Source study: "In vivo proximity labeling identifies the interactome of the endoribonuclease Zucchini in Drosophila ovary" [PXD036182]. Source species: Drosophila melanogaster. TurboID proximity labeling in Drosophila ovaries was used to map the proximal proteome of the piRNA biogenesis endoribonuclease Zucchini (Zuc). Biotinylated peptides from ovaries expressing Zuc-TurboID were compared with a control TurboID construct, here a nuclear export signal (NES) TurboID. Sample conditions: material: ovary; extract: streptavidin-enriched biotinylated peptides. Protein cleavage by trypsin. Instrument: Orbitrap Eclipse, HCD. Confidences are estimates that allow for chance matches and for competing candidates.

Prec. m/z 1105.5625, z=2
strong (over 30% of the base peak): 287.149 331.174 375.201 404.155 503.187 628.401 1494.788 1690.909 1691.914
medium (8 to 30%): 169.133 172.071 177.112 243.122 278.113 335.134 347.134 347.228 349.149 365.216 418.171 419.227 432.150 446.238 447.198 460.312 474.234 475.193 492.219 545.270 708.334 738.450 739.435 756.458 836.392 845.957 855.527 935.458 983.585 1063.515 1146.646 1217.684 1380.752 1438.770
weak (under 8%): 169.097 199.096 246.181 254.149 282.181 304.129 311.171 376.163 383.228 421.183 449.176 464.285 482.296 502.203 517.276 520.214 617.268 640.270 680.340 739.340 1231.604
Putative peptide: unassigned